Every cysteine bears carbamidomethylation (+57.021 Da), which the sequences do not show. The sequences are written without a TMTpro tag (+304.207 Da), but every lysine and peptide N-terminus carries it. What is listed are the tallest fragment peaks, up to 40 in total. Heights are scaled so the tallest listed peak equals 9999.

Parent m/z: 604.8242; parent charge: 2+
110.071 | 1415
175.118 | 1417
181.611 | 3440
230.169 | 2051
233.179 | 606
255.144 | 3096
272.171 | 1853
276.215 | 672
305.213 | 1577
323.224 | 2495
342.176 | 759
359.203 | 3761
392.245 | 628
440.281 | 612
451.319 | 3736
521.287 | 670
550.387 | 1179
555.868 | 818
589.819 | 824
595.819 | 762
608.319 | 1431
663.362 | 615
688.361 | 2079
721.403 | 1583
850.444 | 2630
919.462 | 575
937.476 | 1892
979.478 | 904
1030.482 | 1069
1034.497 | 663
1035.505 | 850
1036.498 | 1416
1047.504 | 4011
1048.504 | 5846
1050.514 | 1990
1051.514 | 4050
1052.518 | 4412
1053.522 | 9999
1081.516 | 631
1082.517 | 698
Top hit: SESLESPR (prob. 0.99)
Mods: only the fixed ones
Monoisotopic mass: 1207.6369 Da
Error: -2.5 ppm
Intensity explained: 31%
Bonds covered: 7 of 7
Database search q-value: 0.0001
From protein: Rho guanine nucleotide exchange factor 2 (ARHGEF2, Q92974)
Protein positions: 643-650
Protein's organism: Homo sapiens
Fragment assignments:
y1+: 175.12
y2+: 272.17
y3+: 359.20
y6+: 688.36
b1+: 392.25
b2+: 521.29
b3+: 608.32
b4+: 721.40
b5+: 850.44
b6+: 937.48
y2-NH3+: 255.14
y3-NH3+: 342.18
b6-H2O+: 919.46
precursor-H2O++: 595.82
intact tag: 305.21

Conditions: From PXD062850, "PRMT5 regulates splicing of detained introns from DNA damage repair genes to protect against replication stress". The sample was sourced from Homo sapiens. Experimental condition: material: Merkel cell carcinoma cells. Enzyme: trypsin. Setup: Orbitrap Eclipse, HCD.